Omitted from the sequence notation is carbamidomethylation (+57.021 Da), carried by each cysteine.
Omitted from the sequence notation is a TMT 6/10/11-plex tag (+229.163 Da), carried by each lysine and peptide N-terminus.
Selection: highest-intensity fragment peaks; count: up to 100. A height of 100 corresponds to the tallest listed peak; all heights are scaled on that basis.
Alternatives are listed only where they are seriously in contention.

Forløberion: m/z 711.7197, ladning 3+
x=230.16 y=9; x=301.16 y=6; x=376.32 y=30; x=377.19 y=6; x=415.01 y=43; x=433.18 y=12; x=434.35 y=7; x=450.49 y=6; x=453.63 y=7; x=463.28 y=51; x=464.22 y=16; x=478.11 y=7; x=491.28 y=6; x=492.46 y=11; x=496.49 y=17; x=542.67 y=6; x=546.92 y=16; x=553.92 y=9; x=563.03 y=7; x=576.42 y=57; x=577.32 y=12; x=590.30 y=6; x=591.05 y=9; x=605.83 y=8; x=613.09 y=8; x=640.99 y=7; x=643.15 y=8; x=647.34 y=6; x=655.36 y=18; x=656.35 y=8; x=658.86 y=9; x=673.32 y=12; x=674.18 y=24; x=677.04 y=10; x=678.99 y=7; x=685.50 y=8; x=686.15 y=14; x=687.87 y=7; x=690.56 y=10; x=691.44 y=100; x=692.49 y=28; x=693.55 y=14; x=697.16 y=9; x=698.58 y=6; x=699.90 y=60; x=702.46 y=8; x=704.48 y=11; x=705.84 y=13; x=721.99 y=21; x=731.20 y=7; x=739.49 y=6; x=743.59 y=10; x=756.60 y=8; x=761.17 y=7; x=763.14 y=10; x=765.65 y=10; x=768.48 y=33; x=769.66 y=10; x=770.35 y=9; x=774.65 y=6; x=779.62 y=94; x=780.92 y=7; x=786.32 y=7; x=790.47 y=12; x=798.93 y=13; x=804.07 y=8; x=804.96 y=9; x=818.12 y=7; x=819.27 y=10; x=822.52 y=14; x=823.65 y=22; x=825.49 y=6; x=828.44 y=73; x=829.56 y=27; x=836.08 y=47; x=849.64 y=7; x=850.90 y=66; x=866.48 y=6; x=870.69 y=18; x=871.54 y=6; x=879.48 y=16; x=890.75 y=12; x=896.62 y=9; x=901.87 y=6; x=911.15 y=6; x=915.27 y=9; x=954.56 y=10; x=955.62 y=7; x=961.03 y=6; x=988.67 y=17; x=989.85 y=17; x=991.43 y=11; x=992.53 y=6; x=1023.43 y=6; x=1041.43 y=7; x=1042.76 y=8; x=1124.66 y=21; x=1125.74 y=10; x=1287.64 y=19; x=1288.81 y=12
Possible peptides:
  YVYIWSTYHDLSK | confident
Formula: C97[13C]8H151N19[15N]2O26; Precursor mass error: +1.1 ppm; Intensity explained: 56%; Bond coverage: 11 of 12; Order not shown by the fragments: Y1-V2
Matched peaks: y1 376.32, y1 isotope 377.19, y5++ 415.01, y2 463.28, y2 isotope 464.22, b2 492.46, y6++ 496.49, y7++ 546.92, y3 576.42, y3 isotope 577.32, y8++ 590.30, b3 655.36, b3 isotope 656.35, y4 691.44, y4 isotope 692.49, parent-H2O+++ 705.84, b9++ 721.99, b4 768.48, b4 isotope 769.66, b10-H2O++ 770.35, b10++ 779.62, y5 828.44, y5 isotope 829.56, b11++ 836.08, b12-H2O++ or y12++ 870.69, b12++ 879.48, b5 954.56, b5 isotope 955.62, y6 991.43, y6 isotope 992.53, b6 1041.43, b7-H2O 1124.66, b7-H2O isotope 1125.74, b8-H2O 1287.64, b8-H2O isotope 1288.81

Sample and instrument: The study covers Homo sapiens and Mus musculus. Sample details: material: sorted blood reticulocytes; method: TMT multiplexed, SPS-MS3 with FAIMS; fraction: BPRP fraction 08. Cleavage enzyme: trypsin. The fragments were produced by CID. Fragments were measured at unit resolution, so match them within 0.5 m/z.